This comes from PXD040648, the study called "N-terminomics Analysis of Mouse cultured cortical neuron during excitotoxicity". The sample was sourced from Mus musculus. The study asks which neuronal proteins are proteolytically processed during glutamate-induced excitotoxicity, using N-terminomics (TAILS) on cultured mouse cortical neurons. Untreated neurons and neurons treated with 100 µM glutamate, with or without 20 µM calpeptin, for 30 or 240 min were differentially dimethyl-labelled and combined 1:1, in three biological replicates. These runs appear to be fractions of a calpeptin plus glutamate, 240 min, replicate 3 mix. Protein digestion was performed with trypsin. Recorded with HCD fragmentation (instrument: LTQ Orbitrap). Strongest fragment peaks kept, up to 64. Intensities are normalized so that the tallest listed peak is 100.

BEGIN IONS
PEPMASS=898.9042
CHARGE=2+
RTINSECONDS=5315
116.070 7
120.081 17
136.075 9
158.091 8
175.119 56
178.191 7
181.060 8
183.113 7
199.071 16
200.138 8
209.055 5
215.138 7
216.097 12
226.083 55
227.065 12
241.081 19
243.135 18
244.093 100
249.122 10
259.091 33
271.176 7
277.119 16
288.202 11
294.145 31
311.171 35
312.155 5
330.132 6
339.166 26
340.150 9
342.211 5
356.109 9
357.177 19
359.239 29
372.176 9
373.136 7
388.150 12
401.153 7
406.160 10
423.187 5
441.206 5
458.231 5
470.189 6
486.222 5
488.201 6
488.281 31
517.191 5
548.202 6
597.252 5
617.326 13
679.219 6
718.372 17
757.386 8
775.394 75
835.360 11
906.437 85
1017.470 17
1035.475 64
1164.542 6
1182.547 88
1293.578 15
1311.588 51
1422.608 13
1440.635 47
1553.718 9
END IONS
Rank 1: ENIEEFEMGTEEAIR
Chance of being right: 99%
Runners-up: none
Modifications: none | Elemental formula: C75H117N19O30S | Theoretical neutral mass: 1795.7934 Da | Error: +0.2 ppm | Explained intensity: 83% | Backbone bonds with an ion: 13 of 14 | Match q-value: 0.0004 | Source protein: Armadillo repeat-containing protein 6 (Armc6, Q8BNU0) | Species: Mus musculus | Precursor neutral mass: 1795.794 Da | Order not shown by the fragments: E1-N2
Assigned peaks: 175.119 [y(1)], 288.202 [y(2)], 359.239 [y(3)], 488.281 [y(4)], 617.326 [y(5)], 718.372 [y(6)], 775.394 [y(7)], 906.437 [y(8)], 1035.475 [y(9)], 1182.547 [y(10)], 1311.588 [y(11)], 1440.635 [y(12)], 1553.718 [y(13)], 244.093 [b(2)], 357.177 [b(3)], 486.222 [b(4)], 158.091 [y(1)-NH3], 271.176 [y(2)-NH3], 342.211 [y(3)-NH3], 757.386 [y(7)-H2O], 1017.470 [y(9)-H2O], 1164.542 [y(10)-H2O], 1293.578 [y(11)-H2O], 1422.608 [y(12)-H2O], 226.083 [b(2)-H2O], 227.065 [b(2)-NH3], 339.166 [b(3)-H2O], 340.150 [b(3)-NH3], 597.252 [b(5)-H2O], 216.097 [a(2)], 215.138 [int. IE-CO], 241.081 [int. EE-H2O], 243.135 [int. IE], 249.122 [int. EF-CO], 259.091 [int. EE], 277.119 [int. EF], 330.132 [int. EEA], 372.176 [int. IEE], 388.150 [int. EEF-H2O], 406.160 [int. EEF], 120.081 [imm F]